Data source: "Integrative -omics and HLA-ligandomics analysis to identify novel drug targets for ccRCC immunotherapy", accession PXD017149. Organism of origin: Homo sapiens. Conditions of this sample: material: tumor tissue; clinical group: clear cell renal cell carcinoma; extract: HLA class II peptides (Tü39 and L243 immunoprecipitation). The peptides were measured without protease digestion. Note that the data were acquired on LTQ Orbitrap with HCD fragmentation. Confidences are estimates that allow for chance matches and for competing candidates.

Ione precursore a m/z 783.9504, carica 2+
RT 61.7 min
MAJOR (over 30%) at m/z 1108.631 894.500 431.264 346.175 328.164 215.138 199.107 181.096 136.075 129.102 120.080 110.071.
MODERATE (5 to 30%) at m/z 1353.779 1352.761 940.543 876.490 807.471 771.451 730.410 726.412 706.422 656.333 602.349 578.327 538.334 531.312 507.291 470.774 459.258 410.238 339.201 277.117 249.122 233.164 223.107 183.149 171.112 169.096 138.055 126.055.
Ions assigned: {"215.138": "y2 +PV", "531.312": "y5 +KTS", "602.349": "y6 +A", "730.410": "y7 +Q", "940.543": "y9 +PI", "470.774": "y9++", "1108.631": "y11 +PA", "199.107": "b2 +PT", "346.175": "b3 +F", "459.258": "b4 +I", "1352.761": "b13", "726.412": "y14-H2O++", "181.096": "b2-H2O", "328.164": "b3-H2O", "171.112": "a2", "431.264": "a4", "169.096": "int(PA)", "249.122": "int(TF)", "339.201": "int(PIQ)", "410.238": "int(APIQ)", "507.291": "int(PAPIQ)", "538.334": "int(PIQAK)", "578.327": "int(PAPIQA)", "120.080": "F immonium"}
Sequence: PTFIPAPIQAKTSPV, probability 0.99
Modifications: none
Bonds covered: 8 of 14
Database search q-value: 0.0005
Protein's organism: Homo sapiens
Precursor neutral mass: 1565.886 Da
Residues whose order the peaks leave open: P1-T2, P5-A6, P7-I8, K11-S13, P14-V15